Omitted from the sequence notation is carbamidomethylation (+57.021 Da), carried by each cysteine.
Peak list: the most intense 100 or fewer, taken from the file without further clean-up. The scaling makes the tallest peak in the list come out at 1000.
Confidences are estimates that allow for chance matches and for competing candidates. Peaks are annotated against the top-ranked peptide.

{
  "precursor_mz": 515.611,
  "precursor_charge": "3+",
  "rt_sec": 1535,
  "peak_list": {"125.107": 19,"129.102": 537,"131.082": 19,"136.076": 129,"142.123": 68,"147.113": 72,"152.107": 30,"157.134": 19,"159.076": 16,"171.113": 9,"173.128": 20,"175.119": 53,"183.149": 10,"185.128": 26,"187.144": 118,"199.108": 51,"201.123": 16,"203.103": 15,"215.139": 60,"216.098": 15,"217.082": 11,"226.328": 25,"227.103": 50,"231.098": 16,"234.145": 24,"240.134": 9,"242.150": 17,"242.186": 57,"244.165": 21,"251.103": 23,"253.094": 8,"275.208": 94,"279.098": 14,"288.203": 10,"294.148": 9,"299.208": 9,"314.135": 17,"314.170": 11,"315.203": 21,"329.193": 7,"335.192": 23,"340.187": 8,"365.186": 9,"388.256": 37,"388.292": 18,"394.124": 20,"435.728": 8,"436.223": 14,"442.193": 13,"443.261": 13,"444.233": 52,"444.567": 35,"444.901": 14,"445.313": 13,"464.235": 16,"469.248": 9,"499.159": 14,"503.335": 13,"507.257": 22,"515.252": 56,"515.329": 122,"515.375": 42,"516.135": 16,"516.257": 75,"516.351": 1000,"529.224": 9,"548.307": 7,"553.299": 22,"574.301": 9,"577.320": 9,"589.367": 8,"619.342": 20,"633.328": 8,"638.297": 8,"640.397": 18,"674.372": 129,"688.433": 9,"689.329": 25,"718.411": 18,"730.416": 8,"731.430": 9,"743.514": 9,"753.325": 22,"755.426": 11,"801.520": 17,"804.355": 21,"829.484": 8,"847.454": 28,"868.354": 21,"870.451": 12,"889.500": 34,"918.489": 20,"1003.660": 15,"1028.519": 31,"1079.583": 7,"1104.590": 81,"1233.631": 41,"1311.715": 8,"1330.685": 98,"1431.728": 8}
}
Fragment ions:
129.102	y1-18
147.113	y1
187.144	a2
215.139	b2
234.145	y2
314.135	internal PES
335.192	y3
340.187	internal PLE
442.193	internal PESQ
444.233	y12^3
444.567	y12^3 iso1
444.901	y12^3 iso2
464.235	y4
529.224	internal PESQS
577.320	y5
674.372	y6
889.500	y8
1104.590	y10
1233.631	y11
1330.685	y12
1431.728	y13
Peptide matches:
1. LTPESQSKPLETSK | secure
Explained intensity: 33%
Bond coverage: 11 of 13
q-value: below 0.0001
Observed mass: 1543.811 Da
Residues the ladder does not order: S5-Q6, S7-K8
Likely also present: YDDMAAAM[+15.9949]K (2+), giving b2 279.098, y2 294.148, y3 365.186, b3 394.124, y4 436.223, y5 507.257, y6 638.297, y7 753.325, y8 868.354

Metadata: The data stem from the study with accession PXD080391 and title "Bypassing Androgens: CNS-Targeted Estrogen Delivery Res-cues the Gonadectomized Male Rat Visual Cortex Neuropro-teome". The biological source of the sample is Rattus norvegicus. Conditions of this sample: strain: Brown Norway; material: visual cortex. Digest: trypsin. Data were collected on Orbitrap Exploris 480.